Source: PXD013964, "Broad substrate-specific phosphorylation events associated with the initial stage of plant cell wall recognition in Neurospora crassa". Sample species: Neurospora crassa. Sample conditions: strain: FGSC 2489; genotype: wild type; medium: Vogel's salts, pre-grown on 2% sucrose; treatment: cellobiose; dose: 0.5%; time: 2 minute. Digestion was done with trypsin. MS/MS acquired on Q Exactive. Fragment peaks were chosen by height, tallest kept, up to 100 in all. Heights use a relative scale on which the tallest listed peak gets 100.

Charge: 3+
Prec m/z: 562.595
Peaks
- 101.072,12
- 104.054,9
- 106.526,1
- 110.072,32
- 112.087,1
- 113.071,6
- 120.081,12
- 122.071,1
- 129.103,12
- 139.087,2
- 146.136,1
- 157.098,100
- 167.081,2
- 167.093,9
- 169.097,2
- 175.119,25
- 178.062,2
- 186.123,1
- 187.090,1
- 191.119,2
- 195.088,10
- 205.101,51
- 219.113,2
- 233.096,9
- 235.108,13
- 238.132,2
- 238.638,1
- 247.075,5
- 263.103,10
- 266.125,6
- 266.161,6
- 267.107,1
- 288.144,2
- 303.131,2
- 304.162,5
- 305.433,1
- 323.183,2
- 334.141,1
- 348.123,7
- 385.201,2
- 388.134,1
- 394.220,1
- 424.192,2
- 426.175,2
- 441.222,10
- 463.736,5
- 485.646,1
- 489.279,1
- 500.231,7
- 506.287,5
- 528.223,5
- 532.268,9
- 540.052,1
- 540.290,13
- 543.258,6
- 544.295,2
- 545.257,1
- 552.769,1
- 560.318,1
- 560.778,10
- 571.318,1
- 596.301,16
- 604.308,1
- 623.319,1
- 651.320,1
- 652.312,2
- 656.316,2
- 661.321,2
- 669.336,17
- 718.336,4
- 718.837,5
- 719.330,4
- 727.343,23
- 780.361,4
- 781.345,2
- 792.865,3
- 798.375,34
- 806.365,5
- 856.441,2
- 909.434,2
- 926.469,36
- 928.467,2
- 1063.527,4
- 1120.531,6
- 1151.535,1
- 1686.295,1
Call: TMDFAGHKEEVHER
Confidence: 99%
Alternatives: n/a
PTMs: none; Chemical formula: C71H108N22O24S; Calculated mass: 1684.7628 Da; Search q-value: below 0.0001; Neutral mass: 1684.763 Da; Order not fixed by the main ion series: none
Fragment annotation:
  104.05 immonium M
  110.07 immonium H
  112.09 immonium R-NH3
  120.08 immonium F
  167.09 internal GH-CO
  175.12 y1
  191.12 internal FA-CO
  195.09 internal GH
  205.10 a2
  219.11 internal FA
  233.10 b2
  235.11 internal DF-CO
  247.08 internal MD
  263.10 internal DF
  266.13 internal AGH
  266.16 internal HK
  267.11 internal HE
  304.16 y2
  323.18 internal GHK
  334.14 internal DFA
  348.12 b3
  394.22 internal AGHK
  424.19 y3-NH3
  441.22 y3
  463.74 y7^2
  532.27 y8^2
  540.29 y4
  560.78 y9^2
  596.30 y10^2
  651.32 y5-H2O
  652.31 y5-NH3
  661.32 y11-NH3^2
  669.34 y5
  718.34 y12-H2O^2
  718.84 y12-NH3^2
  727.34 y12^2
  780.36 y6-H2O
  781.35 y6-NH3
  792.87 y13^2
  798.38 y6
  926.47 y7
  1063.53 y8